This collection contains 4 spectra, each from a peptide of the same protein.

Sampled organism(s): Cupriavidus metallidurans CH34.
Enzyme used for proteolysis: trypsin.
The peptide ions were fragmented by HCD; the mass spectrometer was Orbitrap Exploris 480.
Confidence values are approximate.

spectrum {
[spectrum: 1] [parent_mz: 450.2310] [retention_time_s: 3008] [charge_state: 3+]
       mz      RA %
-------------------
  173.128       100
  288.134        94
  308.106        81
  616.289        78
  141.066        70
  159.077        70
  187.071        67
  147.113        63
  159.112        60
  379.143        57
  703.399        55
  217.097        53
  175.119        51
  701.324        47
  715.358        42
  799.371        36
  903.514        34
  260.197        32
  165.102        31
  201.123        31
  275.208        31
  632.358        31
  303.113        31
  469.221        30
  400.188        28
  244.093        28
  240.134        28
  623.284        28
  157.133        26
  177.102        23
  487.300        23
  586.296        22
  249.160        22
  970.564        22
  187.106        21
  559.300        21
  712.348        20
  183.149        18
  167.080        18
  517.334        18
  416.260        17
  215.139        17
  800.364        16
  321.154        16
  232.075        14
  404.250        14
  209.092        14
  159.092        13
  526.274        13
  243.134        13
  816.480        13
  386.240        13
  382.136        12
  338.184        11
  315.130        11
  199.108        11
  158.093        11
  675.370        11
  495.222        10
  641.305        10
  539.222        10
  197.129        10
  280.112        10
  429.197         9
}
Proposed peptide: ADQMSLADIEKK
Probability: 0.99
Ions assigned: y1 = 147.11, a2 = 159.08, b2 = 187.07, y2 = 275.21, b3 = 315.13, y3-H2O = 386.24, y3 = 404.25, internal-ADIE = 429.20, y4 = 517.33, y5 = 632.36, y6 = 703.40, y7 = 816.48, y8 = 903.51

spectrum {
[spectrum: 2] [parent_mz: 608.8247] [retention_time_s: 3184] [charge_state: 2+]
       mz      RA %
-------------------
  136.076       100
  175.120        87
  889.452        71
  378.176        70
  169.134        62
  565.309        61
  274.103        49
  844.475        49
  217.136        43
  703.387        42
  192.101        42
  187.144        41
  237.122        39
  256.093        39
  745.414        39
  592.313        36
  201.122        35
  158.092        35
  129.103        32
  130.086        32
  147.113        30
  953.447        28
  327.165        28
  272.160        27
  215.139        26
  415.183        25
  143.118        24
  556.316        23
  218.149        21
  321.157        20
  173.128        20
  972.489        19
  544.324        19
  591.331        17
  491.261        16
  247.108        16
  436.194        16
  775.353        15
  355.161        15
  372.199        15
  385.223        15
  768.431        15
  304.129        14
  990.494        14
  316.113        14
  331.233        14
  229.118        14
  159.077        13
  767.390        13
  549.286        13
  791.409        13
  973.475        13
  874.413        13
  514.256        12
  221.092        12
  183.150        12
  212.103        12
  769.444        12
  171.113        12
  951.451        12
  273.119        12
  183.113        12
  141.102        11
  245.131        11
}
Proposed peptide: GDTVVADEVIAK
Probability: 0.99
Ions assigned: y1-H2O = 129.10, y1-NH3 = 130.09, y1 = 147.11, y2-NH3 = 201.12, y2 = 218.15, b3-H2O = 256.09, b3 = 274.10, y3 = 331.23, b4-H2O = 355.16, y7 = 745.41, y8 = 844.48

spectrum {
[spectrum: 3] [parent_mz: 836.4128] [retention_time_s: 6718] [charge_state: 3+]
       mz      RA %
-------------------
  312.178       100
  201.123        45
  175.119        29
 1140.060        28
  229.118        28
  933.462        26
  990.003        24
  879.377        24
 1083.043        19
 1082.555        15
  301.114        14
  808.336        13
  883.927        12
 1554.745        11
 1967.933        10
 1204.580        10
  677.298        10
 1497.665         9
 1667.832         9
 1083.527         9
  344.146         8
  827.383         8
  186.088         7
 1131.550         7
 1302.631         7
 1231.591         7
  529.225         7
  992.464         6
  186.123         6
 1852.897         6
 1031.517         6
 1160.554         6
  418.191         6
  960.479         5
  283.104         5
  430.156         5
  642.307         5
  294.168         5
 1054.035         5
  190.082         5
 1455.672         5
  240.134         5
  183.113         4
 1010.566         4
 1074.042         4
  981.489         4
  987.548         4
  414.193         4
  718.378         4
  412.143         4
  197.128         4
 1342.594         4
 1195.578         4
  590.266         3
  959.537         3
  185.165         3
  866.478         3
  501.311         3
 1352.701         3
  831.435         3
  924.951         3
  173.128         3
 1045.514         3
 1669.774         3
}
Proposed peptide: VEDGQIVIRPMNYLAMSYDHR
Probability: 0.99
Ions assigned: y1 = 175.12, internal-GQ = 186.09, a2 = 201.12, b2 = 229.12, y2-H2O = 294.17, internal-DGQ = 301.11, y2 = 312.18, b3 = 344.15, internal-EDGQ = 430.16, b5 = 529.23, y4 = 590.27, b6 = 642.31, y5 = 677.30, y6 = 808.34, y13^2 = 827.38, y7 = 879.38, y14^2 = 883.93, y15-NH3^2 = 924.95, y15^2 = 933.46, y16-NH3^2 = 981.49, y16^2 = 990.00, y8 = 992.46, b9 = 1010.57, y17-NH3^2 = 1045.51, y17^2 = 1054.04, y18-NH3^2 = 1074.04, y18^2 = 1082.56, y19-NH3^2 = 1131.55, y19^2 = 1140.06, y20-H2O^2 = 1195.58, y20^2 = 1204.58, b12 = 1352.70, y12 = 1497.67

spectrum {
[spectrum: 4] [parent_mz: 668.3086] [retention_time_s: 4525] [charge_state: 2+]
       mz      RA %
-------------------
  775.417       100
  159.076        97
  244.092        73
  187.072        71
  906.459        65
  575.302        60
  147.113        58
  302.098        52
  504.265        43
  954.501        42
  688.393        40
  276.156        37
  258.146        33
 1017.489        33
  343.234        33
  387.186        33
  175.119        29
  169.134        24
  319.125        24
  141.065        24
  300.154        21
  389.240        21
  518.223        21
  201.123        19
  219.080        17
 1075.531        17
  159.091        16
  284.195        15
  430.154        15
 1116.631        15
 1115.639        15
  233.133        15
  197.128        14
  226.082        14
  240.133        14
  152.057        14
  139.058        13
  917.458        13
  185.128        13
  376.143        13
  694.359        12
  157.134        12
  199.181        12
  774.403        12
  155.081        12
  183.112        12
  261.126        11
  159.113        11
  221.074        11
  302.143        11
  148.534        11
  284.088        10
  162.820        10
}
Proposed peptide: N(deam)ADQMSLADIEK
Probability: 0.99
Ions assigned: y1 = 147.11, internal-LA-CO = 157.13, a2 = 159.08, internal-SL-H2O = 183.11, internal-LA = 185.13, b2 = 187.07, internal-SL = 201.12, internal-MS = 219.08, internal-DQ = 244.09, y2-H2O = 258.15, y2 = 276.16, b3-H2O = 284.09, internal-LAD = 300.15, b3 = 302.10, internal-SLAD = 387.19, y3 = 389.24, b4 = 430.15, y4 = 504.27, y5 = 575.30, y6 = 688.39, y7 = 775.42, y8 = 906.46, y9-NH3 = 1017.49

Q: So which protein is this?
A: Dihydrolipoyllysine-residue succinyltransferase component of 2-oxoglutarate dehydrogenase complex (sucB, Q1LLP8).

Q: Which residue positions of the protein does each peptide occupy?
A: GDTVVADEVIAK (65-76), NADQMSLADIEK (300-311), ADQMSLADIEKK (301-312), VEDGQIVIRPMNYLAMSYDHR (371-391).

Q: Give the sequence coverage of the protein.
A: 46 out of 419 residues (11%).